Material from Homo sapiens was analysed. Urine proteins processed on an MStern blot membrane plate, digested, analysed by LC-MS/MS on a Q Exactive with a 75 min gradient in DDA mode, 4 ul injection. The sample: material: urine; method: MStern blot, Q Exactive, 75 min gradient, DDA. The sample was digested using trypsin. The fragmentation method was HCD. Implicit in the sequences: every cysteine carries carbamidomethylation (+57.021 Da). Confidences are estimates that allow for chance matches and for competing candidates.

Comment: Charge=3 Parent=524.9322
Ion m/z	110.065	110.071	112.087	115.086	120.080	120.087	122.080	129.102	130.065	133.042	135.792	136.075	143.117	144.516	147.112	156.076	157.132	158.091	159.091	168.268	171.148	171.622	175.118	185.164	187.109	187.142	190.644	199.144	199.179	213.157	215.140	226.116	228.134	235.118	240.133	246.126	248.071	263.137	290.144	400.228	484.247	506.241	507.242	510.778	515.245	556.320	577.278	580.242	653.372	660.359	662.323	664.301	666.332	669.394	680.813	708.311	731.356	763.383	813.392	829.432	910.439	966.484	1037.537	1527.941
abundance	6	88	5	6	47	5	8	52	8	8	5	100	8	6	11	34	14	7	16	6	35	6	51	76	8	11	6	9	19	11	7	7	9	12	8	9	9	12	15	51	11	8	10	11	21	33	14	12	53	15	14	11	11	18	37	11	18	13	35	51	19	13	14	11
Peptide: LVYCAHCLGVPGAR (0.99)
PTMs: only the fixed ones; Formula: C68H109N21O18S2; Error: +3.0 ppm; Matched intensity: 47%; Cleavages seen: 9 of 13; Neutral mass: 1571.775 Da; Order not shown by the fragments: L1-V2, Y3-C4, G9-V10, P11-G12
Fragment annotation: 110.071: imm(H); 112.087: imm(R-NH3); 133.042: imm(C(cam)); 136.075: imm(Y); 158.091: y1-NH3; 175.118: y1; 185.164: a2; 213.157: b2; 226.116: int PGA; 263.137: int VY; 400.228: y4; 556.320: y6; 664.301: b12^2; 669.394: y7; 680.813: y12^2; 829.432: y8; 966.484: y9; 1037.537: y10